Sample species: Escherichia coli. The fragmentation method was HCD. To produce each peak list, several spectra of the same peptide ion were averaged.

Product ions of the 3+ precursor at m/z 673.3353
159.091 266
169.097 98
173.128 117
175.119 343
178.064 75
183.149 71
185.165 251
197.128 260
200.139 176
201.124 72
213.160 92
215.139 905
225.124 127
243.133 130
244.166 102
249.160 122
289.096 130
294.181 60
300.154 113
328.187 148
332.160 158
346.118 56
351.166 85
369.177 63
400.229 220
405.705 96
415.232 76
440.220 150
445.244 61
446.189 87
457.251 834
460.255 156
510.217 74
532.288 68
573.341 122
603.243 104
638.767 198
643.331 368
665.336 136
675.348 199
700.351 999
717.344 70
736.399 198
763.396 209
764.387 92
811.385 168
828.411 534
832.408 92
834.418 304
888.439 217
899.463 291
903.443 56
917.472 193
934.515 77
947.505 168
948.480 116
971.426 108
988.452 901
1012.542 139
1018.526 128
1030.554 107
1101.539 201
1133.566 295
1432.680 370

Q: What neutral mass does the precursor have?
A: 2016.984 Da; that is (m/z − 1.00728) times 3.

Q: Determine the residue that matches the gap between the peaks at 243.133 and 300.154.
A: The residue mass of glycine (G) is 57.021, which matches the gap of 57.021.

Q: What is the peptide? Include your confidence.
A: EIGSAKPAYIC[Carbamidomethyl]QGWGPQR
Est. probability: 0.99

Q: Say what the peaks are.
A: 700.351 y6, 215.139 a2, 457.251 y4, 828.411 y7, 1432.680 y12, 643.331 y5, 175.119 y1, 899.463 b9-H2O, 159.091 immonium W, 400.229 y3, 888.439 y16++, 736.399 b8-H2O, 917.472 b9, 200.139 int(AK), 811.385 y7-NH3, 332.160 int(PAY), 460.255 int(KPAY), 1012.542 b10-H2O, 289.096 int(C[Carbamidomethyl]Q), 243.133 b2, 225.124 b2-H2O, 300.154 b3, 1030.554 b10, 169.097 int(PA), 369.177 b4-H2O, 445.244 int(PAYI), 346.118 int(C[Carbamidomethyl]QG)

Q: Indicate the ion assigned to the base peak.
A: The signal at m/z 700.351 corresponds to y6, namely the last 6 residues (GWGPQR), charge 1+.